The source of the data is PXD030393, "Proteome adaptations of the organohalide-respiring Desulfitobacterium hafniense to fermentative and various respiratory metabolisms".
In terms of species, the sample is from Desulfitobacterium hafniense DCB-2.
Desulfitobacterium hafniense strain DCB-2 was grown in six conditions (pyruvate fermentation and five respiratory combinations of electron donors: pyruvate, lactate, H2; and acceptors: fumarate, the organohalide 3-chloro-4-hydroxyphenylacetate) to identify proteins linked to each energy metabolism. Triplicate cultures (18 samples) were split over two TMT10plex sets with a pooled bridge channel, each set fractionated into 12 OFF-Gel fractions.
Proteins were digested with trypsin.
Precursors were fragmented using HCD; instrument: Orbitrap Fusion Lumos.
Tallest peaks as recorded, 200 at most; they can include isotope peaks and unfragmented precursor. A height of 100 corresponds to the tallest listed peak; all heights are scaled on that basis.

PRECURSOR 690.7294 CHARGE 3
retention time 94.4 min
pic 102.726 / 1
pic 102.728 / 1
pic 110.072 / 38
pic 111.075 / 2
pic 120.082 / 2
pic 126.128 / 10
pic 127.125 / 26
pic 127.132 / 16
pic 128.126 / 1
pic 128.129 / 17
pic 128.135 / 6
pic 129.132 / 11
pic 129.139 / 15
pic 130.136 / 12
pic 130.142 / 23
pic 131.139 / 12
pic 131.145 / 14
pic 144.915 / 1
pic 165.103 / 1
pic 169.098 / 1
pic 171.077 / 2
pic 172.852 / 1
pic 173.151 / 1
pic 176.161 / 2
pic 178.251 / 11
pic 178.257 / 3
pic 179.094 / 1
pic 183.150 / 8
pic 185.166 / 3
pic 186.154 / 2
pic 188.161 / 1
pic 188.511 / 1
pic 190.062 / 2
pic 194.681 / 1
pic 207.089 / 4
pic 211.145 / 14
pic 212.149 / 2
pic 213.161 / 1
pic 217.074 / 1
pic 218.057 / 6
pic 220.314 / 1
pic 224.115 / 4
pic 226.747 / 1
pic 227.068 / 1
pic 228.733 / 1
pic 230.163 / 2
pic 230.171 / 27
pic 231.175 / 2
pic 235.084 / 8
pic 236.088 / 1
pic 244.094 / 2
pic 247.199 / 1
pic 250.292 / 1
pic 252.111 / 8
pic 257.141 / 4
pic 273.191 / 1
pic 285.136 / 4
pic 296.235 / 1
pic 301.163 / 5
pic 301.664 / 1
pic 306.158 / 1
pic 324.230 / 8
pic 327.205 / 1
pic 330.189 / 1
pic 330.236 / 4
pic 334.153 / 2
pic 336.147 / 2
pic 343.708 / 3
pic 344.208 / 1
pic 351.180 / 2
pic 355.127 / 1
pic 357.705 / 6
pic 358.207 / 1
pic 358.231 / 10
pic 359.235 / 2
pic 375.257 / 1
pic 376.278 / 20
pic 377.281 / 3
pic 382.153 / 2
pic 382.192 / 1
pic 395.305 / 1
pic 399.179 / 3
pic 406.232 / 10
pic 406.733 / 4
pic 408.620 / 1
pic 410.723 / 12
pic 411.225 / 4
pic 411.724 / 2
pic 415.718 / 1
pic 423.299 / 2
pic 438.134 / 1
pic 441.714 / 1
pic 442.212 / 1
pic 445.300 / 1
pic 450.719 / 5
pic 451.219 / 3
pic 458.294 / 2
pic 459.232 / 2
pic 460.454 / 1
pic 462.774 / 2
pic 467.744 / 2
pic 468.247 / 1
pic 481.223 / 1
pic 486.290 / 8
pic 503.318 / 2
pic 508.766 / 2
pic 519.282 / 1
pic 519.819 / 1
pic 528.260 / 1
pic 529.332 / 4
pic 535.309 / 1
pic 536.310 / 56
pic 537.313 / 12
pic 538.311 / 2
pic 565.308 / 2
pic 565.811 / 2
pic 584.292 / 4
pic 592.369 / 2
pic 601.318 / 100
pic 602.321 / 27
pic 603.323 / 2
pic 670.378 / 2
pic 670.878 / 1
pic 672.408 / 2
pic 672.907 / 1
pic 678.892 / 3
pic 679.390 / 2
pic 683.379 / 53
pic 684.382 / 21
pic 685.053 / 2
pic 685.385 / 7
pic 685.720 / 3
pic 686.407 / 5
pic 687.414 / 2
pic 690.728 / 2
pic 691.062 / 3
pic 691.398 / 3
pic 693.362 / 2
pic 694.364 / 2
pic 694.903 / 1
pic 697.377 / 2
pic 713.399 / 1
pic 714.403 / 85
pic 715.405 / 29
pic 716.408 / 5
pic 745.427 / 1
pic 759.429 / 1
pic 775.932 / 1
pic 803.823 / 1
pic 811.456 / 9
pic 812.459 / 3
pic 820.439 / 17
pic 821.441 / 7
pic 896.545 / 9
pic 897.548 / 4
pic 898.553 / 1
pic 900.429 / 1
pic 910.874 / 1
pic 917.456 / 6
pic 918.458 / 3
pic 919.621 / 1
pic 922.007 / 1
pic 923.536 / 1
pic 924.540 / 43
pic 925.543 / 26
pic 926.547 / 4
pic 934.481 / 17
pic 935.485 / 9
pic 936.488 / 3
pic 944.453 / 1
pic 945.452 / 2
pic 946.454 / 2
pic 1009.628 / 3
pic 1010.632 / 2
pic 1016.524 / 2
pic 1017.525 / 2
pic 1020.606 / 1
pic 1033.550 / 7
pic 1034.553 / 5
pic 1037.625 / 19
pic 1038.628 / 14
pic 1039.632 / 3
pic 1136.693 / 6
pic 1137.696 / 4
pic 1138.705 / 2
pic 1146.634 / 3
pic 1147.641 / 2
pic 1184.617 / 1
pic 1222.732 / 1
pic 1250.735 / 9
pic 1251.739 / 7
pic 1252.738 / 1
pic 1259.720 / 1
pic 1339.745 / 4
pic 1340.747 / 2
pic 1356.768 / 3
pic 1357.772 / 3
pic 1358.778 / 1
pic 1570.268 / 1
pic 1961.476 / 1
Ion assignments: y1 376.278, y2 536.310, y3 683.379, y4 820.439, y4++ 410.723, y5 934.481, y5++ 467.744, y6 1033.550, y7 1146.634, y8 1259.720, y9 1356.768, y9++ 678.892, b1 358.231, b2 486.290, b3 601.318, b4 714.403, b5 811.456, b6 924.540, b7 1037.625, b8 1136.693, b9 1250.735, y2-NH3 519.282, y5-NH3 917.456, y5-NH3++ 459.232, y6-NH3 1016.524, y6-NH3++ 508.766, y7-NH3++ 565.308, y9-NH3 1339.745, y9-NH3++ 670.378, b3-NH3 584.292, b4-NH3 697.377, b7-NH3 1020.606, b11-NH3++ 759.429, a1 330.236, a2 458.294, a4 686.407, a6 896.545, a7 1009.628, precursor-NH3+++ 685.053, precursor+++ 690.728, IP-CO internal 183.150, LV-CO internal 185.166, IP internal 211.145, LV internal 213.161, NH-CO internal 224.115, QD internal 244.094, NH internal 252.111, HF-CO internal 257.141, HF internal 285.136, IPL internal 324.230, LVN internal 327.205, VNH internal 351.180, NHF internal 399.179, PLLV internal 423.299, imm(H) 110.072, imm(F) 120.082, whole tag 230.171, tag reporter 126.128, tag reporter 127.125, tag reporter 127.132, tag reporter 128.126, tag reporter 128.129, tag reporter 128.135, tag reporter 129.132, tag reporter 129.139, tag reporter 130.136, tag reporter 130.142, tag reporter 131.139, tag reporter 131.145, imm(H) isotope 111.075, IP internal isotope 212.149, whole tag isotope 231.175, b1 isotope 359.235, y1 isotope 377.281, y4++ isotope 411.225, y4++ 2nd isotope 411.724, y5++ isotope 468.247, y2 isotope 537.313, y2 2nd isotope 538.311, y7-NH3++ isotope 565.811, b3 isotope 602.321, b3 2nd isotope 603.323, y9-NH3++ isotope 670.878, y9++ isotope 679.390, y3 isotope 684.382, y3 2nd isotope 685.385, a4 isotope 687.414, precursor+++ isotope 691.062, precursor+++ 2nd isotope 691.398, b4 isotope 715.405, b4 2nd isotope 716.408, b5 isotope 812.459, y4 isotope 821.441, a6 isotope 897.548, a6 2nd isotope 898.553, y5-NH3 isotope 918.458, b6 isotope 925.543, b6 2nd isotope 926.547, y5 isotope 935.485, y5 2nd isotope 936.488, a7 isotope 1010.632, y6-NH3 isotope 1017.525, y6 isotope 1034.553, b7 isotope 1038.628, b7 2nd isotope 1039.632, b8 isotope 1137.696, b8 2nd isotope 1138.705, y7 isotope 1147.641, b9 isotope 1251.739, b9 2nd isotope 1252.738, y9-NH3 isotope 1340.747, y9 isotope 1357.772, y9 2nd isotope 1358.778
Sequence: (+229.16)-QQDIPLLVNHFC(+57.02)K(+229.16) (0.99)
Modified residues: a TMT 6/10/11-plex tag on the N-terminus, carbamidomethylation on C12 and a TMT 6/10/11-plex tag on K13
Chemical formula: C88[13C]8H154N22[15N]2O24S
Calculated mass: 2069.1498 Da
Precursor mass error: +8.0 ppm
Matched intensity: 87%
Cleavages seen: 12 of 12
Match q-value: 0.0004
Protein: Stage 0 sporulation protein A homolog (Dhaf_0198, B8FZI3)
Position in protein: 320-332
Residues the ladder does not order: none